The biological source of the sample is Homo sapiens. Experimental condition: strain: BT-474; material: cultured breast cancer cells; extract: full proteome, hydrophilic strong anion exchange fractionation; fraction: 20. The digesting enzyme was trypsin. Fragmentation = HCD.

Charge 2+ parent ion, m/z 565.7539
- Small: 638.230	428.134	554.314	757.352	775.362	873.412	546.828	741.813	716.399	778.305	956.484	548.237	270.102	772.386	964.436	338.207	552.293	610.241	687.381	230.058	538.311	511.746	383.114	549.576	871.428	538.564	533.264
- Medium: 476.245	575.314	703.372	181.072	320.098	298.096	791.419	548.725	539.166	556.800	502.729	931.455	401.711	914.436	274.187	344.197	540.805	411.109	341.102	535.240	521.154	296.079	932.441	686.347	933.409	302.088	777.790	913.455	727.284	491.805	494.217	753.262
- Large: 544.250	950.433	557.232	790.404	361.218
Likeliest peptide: [Carbamyl]-HC[Carbamidomethyl]SQVDSVR - 99%
Modified residues: carbamylation on the N-terminus and carbamidomethylation on C2; Chemical formula: C43H71N17O17S; Precursor error: -0.2 ppm; Matched intensity: 41%; From protein: Src substrate cortactin (CTTN, Q14247); Protein's organism: Homo sapiens
Marked peaks: b1 = 181.072; y2 = 274.187; b2 = 341.102; y3 = 361.218; b3 = 428.134; y4 = 476.245; b4-NH3 = 539.166; y5 = 575.314; b5-NH3 = 638.230; y6-NH3 = 686.347; y6 = 703.372; b6-NH3 = 753.262; y7-H2O = 772.386; y7 = 790.404; y8-NH3 = 933.409; y8 = 950.433